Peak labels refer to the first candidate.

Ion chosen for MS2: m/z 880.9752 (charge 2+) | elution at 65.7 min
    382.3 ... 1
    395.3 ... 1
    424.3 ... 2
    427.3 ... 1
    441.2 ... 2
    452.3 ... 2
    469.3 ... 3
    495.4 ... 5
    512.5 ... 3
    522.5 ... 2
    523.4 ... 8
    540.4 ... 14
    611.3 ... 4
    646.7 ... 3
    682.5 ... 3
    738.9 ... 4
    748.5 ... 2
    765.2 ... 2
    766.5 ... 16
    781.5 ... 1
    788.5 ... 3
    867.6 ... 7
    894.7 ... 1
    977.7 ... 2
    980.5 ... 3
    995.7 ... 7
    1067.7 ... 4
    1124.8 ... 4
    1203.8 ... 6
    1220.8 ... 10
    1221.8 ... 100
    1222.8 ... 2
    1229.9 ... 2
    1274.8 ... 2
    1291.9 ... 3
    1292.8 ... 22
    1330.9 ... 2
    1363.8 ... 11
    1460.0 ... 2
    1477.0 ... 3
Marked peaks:
766.5 y6
867.6 y7 +T
980.5 y8 +I
1067.7 y9 +S
1124.8 y10 +G
1221.8 y11 +P
611.3 y11^2
1292.8 y12 +A
1363.8 y13 +A
682.5 y13^2
1477.0 y14 +L
738.9 y14^2
788.5 y15^2 +V
469.3 b5
540.4 b6 +A
781.5 b9 +PGS
894.7 b10 +I
995.7 b11 +T
1229.9 b13 +PH
1330.9 b14 +T
1203.8 y11-H2O
1274.8 y12-H2O
452.3 b5-NH3
522.5 b6-H2O
523.4 b6-NH3
512.5 a6
1222.8 y11 13C
Best match: GQVLAAPGSITPHTEFK[Label:13C(6)15N(2)]
Certainty: secure
Next best: none close
Modified residues: a heavy SILAC label on K17 | Formula: C73[13C]6H125N19[15N]2O24 | Calculated monoisotopic mass: 1759.9348 Da | Mass error: +0.6 ppm | Cleavages seen: 12 of 16 | From protein: Elongation factor Tu (tuf, A6QEK0) | Position in protein: 290-306 | Order not shown by the fragments: G1-Q2, P12-H13, E15-K17

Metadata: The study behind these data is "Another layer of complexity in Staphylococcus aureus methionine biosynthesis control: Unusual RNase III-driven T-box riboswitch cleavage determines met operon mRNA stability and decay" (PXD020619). Species of origin: Staphylococcus aureus subsp. aureus str. Newman. Digestion enzyme: trypsin. The fragments were produced by CID. The fragment scans are low resolution (about ±0.5 m/z).